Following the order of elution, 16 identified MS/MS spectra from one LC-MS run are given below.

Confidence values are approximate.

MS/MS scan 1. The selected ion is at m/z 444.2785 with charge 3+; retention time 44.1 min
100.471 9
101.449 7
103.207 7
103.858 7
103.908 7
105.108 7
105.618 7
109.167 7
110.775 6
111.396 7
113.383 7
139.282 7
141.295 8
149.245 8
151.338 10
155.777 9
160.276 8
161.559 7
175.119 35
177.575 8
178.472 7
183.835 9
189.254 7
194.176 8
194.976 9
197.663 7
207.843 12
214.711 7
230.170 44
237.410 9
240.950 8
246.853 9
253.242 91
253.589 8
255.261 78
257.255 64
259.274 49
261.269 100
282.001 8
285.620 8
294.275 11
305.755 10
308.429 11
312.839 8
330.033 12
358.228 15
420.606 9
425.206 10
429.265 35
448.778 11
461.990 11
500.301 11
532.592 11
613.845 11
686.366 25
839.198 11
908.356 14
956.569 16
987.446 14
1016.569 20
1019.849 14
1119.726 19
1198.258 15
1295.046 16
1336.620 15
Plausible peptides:
- [TMT6plex]-QAAADK[TMT6plex]IR (90%)
Formula: C52[13C]8H105N15[15N]2O16; Share of listed intensity explained: 17%; Observed mass: 1329.814 Da; Order not shown by the fragments: A4-D5, K6-I7
Peaks accounted for: 175.119 y1 | 230.170 cleaved tag | 358.228 b1 | 429.265 b2 | 500.301 b3 | 686.366 b5 | 956.569 y7-17

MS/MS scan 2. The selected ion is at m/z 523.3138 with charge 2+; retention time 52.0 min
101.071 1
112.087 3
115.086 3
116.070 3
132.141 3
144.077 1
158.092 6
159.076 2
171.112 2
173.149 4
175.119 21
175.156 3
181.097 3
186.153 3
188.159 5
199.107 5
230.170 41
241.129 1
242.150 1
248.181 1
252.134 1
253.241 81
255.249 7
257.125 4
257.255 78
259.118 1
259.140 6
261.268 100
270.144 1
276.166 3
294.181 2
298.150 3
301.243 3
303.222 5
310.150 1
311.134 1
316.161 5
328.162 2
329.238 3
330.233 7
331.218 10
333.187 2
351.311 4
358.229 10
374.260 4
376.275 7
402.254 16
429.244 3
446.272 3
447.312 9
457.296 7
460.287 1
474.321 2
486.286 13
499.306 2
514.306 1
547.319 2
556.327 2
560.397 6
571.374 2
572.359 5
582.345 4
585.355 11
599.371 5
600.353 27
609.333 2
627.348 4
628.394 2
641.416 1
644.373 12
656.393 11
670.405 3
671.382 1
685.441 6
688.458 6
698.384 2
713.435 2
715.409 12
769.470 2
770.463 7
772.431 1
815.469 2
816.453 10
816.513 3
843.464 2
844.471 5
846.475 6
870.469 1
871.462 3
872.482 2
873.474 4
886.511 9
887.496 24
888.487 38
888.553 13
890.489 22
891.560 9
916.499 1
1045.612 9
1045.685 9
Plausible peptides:
- [TMT6plex]-TAPTIGTR (99%)
Formula: C42[13C]4H81N12[15N]O14; Share of listed intensity explained: 27%; Observed mass: 1044.613 Da; Order not shown by the fragments: none
Peaks accounted for: 112.087 imm R-17 | 158.092 y1-17 | 175.119 y1 | 230.170 cleaved tag | 259.140 y2-17 | 276.166 y2 | 303.222 a1 | 316.161 y3-17 | 331.218 b1 | 333.187 y3 | 374.260 a2 | 402.254 b2 | 429.244 y4-17 | 446.272 y4 | 499.306 b3 | 514.306 prec-18^2 | 547.319 y5 | 572.359 a4 | 582.345 b4-18 | 600.353 b4 | 627.348 y6-17 | 644.373 y6 | 685.441 a5 | 698.384 y7-17 | 713.435 b5 | 715.409 y7 | 770.463 b6 | 1045.612 prec

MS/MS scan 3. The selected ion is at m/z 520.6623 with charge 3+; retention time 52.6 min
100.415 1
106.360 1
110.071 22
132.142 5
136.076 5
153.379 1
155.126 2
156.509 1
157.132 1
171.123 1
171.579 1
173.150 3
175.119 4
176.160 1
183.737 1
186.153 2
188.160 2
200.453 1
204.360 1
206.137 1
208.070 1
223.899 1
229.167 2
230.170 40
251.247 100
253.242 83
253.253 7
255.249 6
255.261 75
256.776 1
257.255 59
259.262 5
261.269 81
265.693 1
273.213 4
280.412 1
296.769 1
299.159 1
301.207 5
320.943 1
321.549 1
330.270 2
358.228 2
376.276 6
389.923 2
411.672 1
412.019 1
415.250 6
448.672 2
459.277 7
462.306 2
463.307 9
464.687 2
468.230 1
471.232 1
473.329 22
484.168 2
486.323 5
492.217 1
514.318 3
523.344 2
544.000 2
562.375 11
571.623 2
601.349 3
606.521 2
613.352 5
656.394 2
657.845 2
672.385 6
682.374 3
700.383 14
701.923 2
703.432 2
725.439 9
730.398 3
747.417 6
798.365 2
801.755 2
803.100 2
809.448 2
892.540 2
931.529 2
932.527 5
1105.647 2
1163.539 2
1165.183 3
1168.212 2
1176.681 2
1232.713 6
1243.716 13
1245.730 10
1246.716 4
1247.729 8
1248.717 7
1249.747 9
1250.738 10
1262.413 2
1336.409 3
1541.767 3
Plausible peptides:
- [TMT6plex]-ANVSEK[TMT6plex]PK[TMT6plex] (90%)
Formula: C61[13C]12H125N14[15N]3O19; Share of listed intensity explained: 12%; Observed mass: 1558.965 Da; Order not shown by the fragments: none
Peaks accounted for: 230.170 cleaved tag | 273.213 a1 | 301.207 b1 | 376.276 y1 | 415.250 b2 | 473.329 y2 | 486.323 a3 | 514.318 b3 | 601.349 b4 | 730.398 b5
Probable co-eluting peptide: [TMT6plex]-GATPGSHYVSK[TMT6plex], charge 3, m/z 521.30; its peaks: 358.228 b2 | 459.277 b3 | 463.307 y2 | 562.375 y3 | 613.352 b5 | 700.383 b6 | 725.439 y4

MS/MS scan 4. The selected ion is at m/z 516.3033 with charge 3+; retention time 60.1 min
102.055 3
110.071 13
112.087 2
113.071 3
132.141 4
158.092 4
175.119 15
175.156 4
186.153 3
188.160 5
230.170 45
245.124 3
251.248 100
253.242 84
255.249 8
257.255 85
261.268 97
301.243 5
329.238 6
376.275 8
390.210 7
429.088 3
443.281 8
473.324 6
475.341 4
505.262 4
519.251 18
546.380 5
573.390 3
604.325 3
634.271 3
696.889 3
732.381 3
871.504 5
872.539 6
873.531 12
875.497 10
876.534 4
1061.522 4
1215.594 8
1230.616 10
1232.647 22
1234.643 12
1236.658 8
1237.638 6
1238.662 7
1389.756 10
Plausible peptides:
- [TMT6plex]-VNLK[TMT6plex]DEQSR (90%)
Formula: C60[13C]8H117N17[15N]2O21; Share of listed intensity explained: 17%; Observed mass: 1545.888 Da; Order not shown by the fragments: L3-D5, Q7-S8
Peaks accounted for: 102.055 imm E | 112.087 imm R-17 | 158.092 y1-17 | 175.119 y1 | 230.170 cleaved tag | 245.124 y2-17 | 301.243 a1 | 329.238 b1 | 390.210 y3 | 443.281 b2 | 519.251 y4

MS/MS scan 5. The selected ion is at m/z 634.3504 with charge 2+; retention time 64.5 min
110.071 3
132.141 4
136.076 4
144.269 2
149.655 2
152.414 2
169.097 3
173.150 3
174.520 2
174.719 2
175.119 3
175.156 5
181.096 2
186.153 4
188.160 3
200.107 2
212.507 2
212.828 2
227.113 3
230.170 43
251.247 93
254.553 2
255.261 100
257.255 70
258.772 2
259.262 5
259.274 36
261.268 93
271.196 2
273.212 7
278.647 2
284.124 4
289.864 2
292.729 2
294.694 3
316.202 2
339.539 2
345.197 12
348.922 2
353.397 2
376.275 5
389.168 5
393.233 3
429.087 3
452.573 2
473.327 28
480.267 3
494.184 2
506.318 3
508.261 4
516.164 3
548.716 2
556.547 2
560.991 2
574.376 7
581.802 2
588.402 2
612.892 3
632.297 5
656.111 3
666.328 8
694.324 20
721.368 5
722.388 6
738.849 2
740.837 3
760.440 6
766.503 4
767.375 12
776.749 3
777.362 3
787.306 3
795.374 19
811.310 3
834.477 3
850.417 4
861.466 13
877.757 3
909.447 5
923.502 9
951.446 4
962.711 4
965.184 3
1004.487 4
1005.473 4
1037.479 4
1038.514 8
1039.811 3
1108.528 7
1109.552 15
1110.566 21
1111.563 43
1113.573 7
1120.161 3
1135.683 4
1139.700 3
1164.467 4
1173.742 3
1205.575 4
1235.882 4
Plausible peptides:
- [TMT6plex]-DYGETPK[TMT6plex] (90%)
Formula: C51[13C]8H92N10[15N]2O18; Share of listed intensity explained: 20%; Observed mass: 1266.686 Da; Order not shown by the fragments: G3-E4
Peaks accounted for: 136.076 imm Y | 230.170 cleaved tag | 345.197 b1 | 376.275 y1 | 473.327 y2 | 480.267 a2 | 508.261 b2 | 574.376 y3 | 666.328 a4 | 694.324 b4 | 760.440 y5 | 767.375 a5 | 777.362 b5-18 | 795.374 b5 | 923.502 y6

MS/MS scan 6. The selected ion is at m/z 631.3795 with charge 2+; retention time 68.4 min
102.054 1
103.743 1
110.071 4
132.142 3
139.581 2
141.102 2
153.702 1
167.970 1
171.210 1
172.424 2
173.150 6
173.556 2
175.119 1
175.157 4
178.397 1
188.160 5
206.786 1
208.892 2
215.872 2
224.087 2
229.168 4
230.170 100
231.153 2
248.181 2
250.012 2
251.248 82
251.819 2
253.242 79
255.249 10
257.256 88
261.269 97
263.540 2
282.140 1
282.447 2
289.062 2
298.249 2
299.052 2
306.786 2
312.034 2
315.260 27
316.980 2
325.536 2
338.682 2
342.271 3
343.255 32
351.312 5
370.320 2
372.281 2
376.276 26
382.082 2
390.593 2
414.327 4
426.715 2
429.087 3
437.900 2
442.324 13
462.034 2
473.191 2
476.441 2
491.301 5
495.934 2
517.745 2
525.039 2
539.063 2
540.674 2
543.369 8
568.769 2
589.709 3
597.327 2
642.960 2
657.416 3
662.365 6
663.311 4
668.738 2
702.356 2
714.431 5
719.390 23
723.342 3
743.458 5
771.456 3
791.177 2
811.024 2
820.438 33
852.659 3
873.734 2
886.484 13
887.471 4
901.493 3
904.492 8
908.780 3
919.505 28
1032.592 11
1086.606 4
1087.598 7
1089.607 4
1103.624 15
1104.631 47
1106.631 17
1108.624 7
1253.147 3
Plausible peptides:
- [TMT6plex]-IVTGGNDK[TMT6plex] (99%)
Formula: C49[13C]8H98N12[15N]2O17; Share of listed intensity explained: 34%; Observed mass: 1260.744 Da; Order not shown by the fragments: none
Peaks accounted for: 230.170 cleaved tag | 315.260 a1 | 343.255 b1 | 376.276 y1 | 414.327 a2 | 442.324 b2 | 491.301 y2 | 543.369 b3 | 657.416 b5 | 662.365 y4 | 719.390 y5 | 743.458 a6 | 771.456 b6 | 820.438 y6 | 886.484 b7 | 901.493 y7-18 | 919.505 y7

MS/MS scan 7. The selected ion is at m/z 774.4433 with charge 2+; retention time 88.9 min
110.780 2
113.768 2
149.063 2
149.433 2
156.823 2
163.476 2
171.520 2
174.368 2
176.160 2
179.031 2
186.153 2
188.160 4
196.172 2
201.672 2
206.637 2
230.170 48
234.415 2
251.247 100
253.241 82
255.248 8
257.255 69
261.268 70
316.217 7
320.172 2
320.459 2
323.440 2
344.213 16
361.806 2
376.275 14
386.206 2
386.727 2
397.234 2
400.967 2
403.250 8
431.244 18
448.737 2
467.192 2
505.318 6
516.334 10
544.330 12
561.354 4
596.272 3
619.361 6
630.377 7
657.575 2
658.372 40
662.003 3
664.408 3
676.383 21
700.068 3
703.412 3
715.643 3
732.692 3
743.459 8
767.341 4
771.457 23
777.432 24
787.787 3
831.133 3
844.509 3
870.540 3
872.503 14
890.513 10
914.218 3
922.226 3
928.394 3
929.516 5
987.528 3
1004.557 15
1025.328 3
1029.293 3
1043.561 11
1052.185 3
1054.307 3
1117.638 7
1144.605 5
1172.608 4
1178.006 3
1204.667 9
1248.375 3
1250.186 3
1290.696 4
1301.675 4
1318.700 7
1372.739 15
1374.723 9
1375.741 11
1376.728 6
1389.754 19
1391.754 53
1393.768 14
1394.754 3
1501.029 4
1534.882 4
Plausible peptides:
- [TMT6plex]-NSLNLTGNEK[TMT6plex] (99%)
Formula: C60[13C]8H116N16[15N]2O22; Share of listed intensity explained: 37%; Observed mass: 1546.872 Da; Order not shown by the fragments: none
Peaks accounted for: 230.170 cleaved tag | 316.217 a1 | 344.213 b1 | 376.275 y1 | 386.206 NLTG internal | 403.250 a2 | 431.244 b2 | 505.318 y2 | 516.334 a3 | 544.330 b3 | 619.361 y3 | 630.377 a4 | 658.372 b4 | 676.383 y4 | 743.459 a5 | 771.457 b5 | 777.432 y5 | 844.509 a6 | 872.503 b6 | 890.513 y6 | 929.516 b7 | 987.528 y7-17 | 1004.557 y7 | 1043.561 b8 | 1117.638 y8 | 1172.608 b9 | 1204.667 y9

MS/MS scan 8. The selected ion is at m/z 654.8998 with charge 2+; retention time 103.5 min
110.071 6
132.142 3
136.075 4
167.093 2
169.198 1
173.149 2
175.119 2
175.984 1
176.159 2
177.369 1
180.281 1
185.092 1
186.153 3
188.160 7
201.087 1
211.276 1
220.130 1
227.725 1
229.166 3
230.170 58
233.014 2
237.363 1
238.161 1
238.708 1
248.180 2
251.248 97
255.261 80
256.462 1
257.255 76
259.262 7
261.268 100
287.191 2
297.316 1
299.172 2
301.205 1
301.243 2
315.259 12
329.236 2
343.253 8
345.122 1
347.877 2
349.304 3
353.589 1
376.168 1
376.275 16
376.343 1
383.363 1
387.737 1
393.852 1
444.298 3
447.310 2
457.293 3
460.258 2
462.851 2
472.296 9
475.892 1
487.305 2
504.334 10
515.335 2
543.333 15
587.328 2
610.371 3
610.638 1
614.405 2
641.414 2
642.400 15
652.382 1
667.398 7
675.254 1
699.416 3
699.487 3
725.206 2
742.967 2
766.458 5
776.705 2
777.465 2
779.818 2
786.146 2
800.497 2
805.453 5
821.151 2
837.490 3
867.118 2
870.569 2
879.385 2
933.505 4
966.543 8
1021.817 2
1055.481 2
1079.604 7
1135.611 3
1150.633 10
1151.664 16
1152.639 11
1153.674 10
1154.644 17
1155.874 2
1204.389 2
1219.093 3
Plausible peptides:
- [TMT6plex]-IEAVYQK[TMT6plex] (99%)
Formula: C55[13C]8H103N11[15N]2O16; Share of listed intensity explained: 23%; Observed mass: 1307.785 Da; Order not shown by the fragments: none
Peaks accounted for: 136.075 imm Y | 230.170 cleaved tag | 315.259 a1 | 343.253 b1 | 376.275 y1 | 444.298 a2 | 472.296 b2 | 487.305 y2-17 | 504.334 y2 | 515.335 a3 | 543.333 b3 | 614.405 a4 | 642.400 b4 | 667.398 y3 | 766.458 y4 | 966.543 y6

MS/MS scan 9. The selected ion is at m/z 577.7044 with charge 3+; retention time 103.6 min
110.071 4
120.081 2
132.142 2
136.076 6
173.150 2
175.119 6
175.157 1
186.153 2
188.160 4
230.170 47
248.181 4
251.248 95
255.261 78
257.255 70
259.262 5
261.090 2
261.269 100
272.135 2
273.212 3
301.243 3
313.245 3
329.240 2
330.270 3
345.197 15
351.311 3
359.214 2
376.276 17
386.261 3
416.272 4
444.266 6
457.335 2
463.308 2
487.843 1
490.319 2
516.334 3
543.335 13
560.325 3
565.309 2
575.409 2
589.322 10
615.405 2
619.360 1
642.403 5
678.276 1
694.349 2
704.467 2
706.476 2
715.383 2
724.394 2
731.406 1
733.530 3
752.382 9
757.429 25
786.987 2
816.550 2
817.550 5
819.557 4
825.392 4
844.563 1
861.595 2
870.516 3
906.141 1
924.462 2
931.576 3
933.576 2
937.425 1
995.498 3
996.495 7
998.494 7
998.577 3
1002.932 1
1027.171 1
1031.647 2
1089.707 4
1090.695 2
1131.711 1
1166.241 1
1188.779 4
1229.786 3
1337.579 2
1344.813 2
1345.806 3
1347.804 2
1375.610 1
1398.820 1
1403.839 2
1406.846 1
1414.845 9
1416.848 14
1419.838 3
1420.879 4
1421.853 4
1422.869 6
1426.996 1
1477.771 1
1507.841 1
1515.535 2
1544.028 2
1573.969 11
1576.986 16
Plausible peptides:
- [TMT6plex]-DVVVDIQK[TMT6plex]K[TMT6plex] (90%)
Formula: C70[13C]12H142N15[15N]3O21; Share of listed intensity explained: 20%; Observed mass: 1730.091 Da; Order not shown by the fragments: none
Peaks accounted for: 230.170 cleaved tag | 345.197 b1 | 376.276 y1 | 416.272 a2 | 444.266 b2 | 487.843 y4^2 | 543.335 b3 | 642.403 b4 | 733.530 y2 | 757.429 b5 | 844.563 y3-17 | 861.595 y3 | 870.516 b6 | 998.577 b7 | 1089.707 y5 | 1188.779 y6

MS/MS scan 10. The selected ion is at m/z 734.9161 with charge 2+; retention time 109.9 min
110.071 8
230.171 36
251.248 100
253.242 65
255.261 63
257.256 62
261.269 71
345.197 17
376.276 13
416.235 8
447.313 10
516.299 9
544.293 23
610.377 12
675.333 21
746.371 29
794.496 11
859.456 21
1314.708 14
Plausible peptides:
- [TMT6plex]-DAQMALYAK[TMT6plex] (99%)
Formula: C60[13C]8H111N13[15N]2O18S; Share of listed intensity explained: 36%; Observed mass: 1467.818 Da; Order not shown by the fragments: none
Peaks accounted for: 230.171 cleaved tag | 345.197 b1 | 376.276 y1 | 416.235 b2 | 447.313 y2 | 516.299 a3 | 544.293 b3 | 610.377 y3 | 675.333 b4 | 746.371 b5 | 794.496 y5 | 859.456 b6

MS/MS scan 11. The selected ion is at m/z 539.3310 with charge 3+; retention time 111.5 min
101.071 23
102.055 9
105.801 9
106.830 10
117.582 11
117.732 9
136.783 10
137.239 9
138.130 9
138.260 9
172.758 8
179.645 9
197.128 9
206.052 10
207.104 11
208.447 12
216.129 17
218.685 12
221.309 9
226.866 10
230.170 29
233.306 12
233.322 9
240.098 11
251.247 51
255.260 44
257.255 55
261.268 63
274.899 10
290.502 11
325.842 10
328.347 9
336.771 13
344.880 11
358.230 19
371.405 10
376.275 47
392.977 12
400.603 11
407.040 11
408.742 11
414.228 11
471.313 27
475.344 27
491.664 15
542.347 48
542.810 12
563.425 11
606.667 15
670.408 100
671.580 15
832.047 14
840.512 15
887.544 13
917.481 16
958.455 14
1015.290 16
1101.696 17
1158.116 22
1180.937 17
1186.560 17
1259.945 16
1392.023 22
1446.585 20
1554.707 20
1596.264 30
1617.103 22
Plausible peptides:
- [TMT6plex]-QIAQITEQVK[TMT6plex] (98%)
Formula: C66[13C]8H128N16[15N]2O21; Share of listed intensity explained: 26%; Observed mass: 1614.971 Da; Order not shown by the fragments: I5-Q8
Peaks accounted for: 101.071 imm Q | 102.055 imm E | 230.170 cleaved tag | 358.230 b1 | 376.275 y1 | 471.313 b2 | 475.344 y2 | 542.347 b3 | 670.408 b4

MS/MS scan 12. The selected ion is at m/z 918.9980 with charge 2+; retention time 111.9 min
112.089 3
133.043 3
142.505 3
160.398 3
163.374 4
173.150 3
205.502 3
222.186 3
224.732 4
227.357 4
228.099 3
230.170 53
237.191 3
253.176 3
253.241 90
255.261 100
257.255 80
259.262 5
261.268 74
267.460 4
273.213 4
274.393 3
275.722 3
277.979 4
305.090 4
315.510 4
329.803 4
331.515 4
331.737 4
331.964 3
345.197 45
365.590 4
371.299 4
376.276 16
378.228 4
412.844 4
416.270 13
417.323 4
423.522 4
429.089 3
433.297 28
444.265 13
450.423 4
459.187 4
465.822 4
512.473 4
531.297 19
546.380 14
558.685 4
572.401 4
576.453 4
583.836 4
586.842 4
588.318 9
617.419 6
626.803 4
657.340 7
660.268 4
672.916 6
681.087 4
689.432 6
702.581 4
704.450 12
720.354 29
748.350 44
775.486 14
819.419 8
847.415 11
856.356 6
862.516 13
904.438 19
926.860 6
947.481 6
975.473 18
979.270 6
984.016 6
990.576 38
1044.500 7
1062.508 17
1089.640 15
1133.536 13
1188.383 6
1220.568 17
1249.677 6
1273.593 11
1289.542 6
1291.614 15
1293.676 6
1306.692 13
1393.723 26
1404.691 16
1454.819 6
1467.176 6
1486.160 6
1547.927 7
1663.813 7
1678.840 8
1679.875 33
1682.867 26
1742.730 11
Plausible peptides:
- [TMT6plex]-DVSGC[Carbamidomethyl]VGASASALGK[TMT6plex] (99%)
Formula: C71[13C]8H135N19[15N]2O26S; Share of listed intensity explained: 47%; Observed mass: 1835.981 Da; Order not shown by the fragments: none
Peaks accounted for: 133.043 imm C(cam) | 230.170 cleaved tag | 305.090 SGC[Carbamidomethyl] internal | 345.197 b1 | 376.276 y1 | 416.270 a2 | 433.297 y2 | 444.265 b2 | 531.297 b3 | 546.380 y3 | 588.318 b4 | 617.419 y4 | 704.450 y5 | 720.354 a5 | 748.350 b5 | 775.486 y6 | 819.419 a6 | 847.415 b6 | 862.516 y7 | 904.438 b7 | 947.481 a8 | 975.473 b8 | 990.576 y9 | 1044.500 b9-18 | 1062.508 b9 | 1089.640 y10 | 1133.536 b10 | 1220.568 b11 | 1249.677 y11 | 1273.593 b12-18 | 1291.614 b12 | 1306.692 y12 | 1393.723 y13 | 1404.691 b13

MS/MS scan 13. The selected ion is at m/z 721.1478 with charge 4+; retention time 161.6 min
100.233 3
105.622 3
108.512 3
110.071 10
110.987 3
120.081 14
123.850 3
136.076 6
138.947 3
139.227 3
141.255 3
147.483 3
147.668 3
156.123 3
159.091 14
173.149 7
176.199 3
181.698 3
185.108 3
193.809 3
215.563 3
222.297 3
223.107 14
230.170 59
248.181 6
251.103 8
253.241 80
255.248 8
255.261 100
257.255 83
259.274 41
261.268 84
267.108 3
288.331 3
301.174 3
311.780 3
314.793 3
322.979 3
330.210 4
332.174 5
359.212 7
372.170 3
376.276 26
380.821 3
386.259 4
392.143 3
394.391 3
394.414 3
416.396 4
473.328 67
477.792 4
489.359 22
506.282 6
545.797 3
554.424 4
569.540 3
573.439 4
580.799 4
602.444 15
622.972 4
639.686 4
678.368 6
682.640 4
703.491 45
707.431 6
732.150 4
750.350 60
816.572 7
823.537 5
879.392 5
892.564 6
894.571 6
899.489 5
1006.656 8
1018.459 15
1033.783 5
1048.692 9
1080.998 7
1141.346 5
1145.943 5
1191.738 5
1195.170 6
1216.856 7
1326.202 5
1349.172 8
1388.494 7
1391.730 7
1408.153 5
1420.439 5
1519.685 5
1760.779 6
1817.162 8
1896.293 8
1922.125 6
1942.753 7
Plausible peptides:
- [TMT6plex]-EFEDERLAGEEWLAFK[TMT6plex]PK[TMT6plex] (90%)
Formula: C125[13C]12H208N27[15N]3O37; Share of listed intensity explained: 26%; Observed mass: 2880.562 Da; Order not shown by the fragments: E3-D4, R6-L13, A14-K16
Peaks accounted for: 120.081 imm F | 159.091 imm W | 230.170 cleaved tag | 359.212 b1 | 376.276 y1 | 392.143 FED internal | 473.328 y2 | 506.282 b2 | 750.350 b4 | 879.392 b5 | 1018.459 b6-17 | 1048.692 y5

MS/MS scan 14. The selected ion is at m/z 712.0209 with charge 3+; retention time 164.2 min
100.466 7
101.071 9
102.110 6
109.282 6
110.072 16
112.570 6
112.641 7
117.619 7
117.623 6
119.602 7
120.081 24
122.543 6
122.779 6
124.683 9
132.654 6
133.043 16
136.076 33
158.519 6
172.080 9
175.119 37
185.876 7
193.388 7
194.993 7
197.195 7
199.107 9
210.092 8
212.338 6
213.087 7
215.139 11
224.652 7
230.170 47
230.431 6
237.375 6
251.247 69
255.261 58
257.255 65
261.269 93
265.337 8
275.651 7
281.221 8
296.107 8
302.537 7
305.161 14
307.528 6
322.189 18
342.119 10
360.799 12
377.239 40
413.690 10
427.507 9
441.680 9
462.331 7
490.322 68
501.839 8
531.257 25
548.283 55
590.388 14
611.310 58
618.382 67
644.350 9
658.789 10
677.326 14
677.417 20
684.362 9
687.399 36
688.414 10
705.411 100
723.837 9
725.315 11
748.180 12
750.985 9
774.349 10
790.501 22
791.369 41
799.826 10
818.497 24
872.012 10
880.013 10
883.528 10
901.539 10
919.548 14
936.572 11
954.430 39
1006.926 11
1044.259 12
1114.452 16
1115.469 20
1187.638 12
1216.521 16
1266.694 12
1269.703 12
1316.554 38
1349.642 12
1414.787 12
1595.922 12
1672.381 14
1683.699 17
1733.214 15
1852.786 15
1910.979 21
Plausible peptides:
- [TMT6plex]-FIQSLTTC[Carbamidomethyl]YNEPEFR (99%)
Formula: C93[13C]4H145N22[15N]O29S; Share of listed intensity explained: 48%; Observed mass: 2133.041 Da; Order not shown by the fragments: P12-E13
Peaks accounted for: 101.071 imm Q | 120.081 imm F | 133.043 imm C(cam) | 136.076 imm Y | 175.119 y1 | 215.139 LT internal | 230.170 cleaved tag | 305.161 y2-17 | 322.189 y2 | 377.239 b1 | 462.331 a2 | 490.322 b2 | 531.257 y4-17 | 548.283 y4 | 590.388 a3 | 618.382 b3 | 658.789 y10^2 | 677.326 y5 | 677.417 a4 | 687.399 b4-18 | 705.411 b4 | 774.349 y6-17 | 790.501 a5 | 791.369 y6 | 818.497 b5 | 901.539 b6-18 | 919.548 b6 | 954.430 y7 | 1114.452 y8 | 1316.554 y10

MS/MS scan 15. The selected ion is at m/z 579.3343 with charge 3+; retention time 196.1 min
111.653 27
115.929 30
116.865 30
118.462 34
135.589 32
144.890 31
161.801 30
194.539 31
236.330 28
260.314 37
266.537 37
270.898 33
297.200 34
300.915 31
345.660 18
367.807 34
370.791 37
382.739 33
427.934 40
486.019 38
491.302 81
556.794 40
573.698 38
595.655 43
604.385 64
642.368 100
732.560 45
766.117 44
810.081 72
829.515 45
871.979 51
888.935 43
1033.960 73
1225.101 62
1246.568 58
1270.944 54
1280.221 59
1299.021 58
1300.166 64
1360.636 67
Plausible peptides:
- [TMT6plex]-DLPSLETFLDK[TMT6plex] (90%)
Formula: C74[13C]8H132N14[15N]2O24; Share of listed intensity explained: 14%; Observed mass: 1734.981 Da; Order not shown by the fragments: D1-S4, L5-F8, D10-K11
Peaks accounted for: 491.302 y2 | 604.385 y3 | 642.368 b4

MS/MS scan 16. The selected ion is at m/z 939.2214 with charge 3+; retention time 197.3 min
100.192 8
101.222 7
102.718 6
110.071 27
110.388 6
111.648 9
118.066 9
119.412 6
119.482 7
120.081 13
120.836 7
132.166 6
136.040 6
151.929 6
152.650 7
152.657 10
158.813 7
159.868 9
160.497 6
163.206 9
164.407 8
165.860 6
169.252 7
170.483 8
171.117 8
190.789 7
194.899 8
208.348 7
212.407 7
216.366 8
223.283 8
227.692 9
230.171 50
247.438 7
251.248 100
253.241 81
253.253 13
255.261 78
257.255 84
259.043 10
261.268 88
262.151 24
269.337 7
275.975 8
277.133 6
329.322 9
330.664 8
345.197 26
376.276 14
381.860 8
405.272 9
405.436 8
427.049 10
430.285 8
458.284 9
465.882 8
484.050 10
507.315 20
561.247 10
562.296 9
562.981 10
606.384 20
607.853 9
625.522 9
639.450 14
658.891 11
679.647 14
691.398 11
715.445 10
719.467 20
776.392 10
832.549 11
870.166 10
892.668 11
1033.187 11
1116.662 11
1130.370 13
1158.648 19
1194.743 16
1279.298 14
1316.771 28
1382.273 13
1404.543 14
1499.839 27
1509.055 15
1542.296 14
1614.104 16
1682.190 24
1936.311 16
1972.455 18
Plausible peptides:
- [TMT6plex]-DISAETK[TMT6plex]LPVNEVELLVMK[TMT6plex] (90%)
Formula: C118[13C]12H222N25[15N]3O37S; Share of listed intensity explained: 15%; Observed mass: 2814.642 Da; Order not shown by the fragments: S3-L8, P9-E14
Peaks accounted for: 230.171 cleaved tag | 345.197 b1 | 376.276 y1 | 430.285 a2 | 458.284 b2 | 507.315 y2 | 606.384 y3 | 658.891 b8^2 | 719.467 y4 | 832.549 y5 | 1316.771 b8

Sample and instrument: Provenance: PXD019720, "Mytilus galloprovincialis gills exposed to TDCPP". The sample analysed here came from Mytilus galloprovincialis. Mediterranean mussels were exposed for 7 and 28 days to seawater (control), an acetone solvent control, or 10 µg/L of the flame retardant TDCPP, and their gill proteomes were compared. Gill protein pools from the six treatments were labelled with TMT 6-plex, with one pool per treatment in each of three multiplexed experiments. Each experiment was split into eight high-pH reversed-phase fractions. The sample: run type: fraction series; material: gills; mixed conditions: control, solvent control (acetone) and TDCPP 10 µg/L at 7 and 28 days; extract: high pH reversed-phase peptide fraction; fraction: fraction 5. Protease: trypsin. The instrument was LTQ Orbitrap Elite.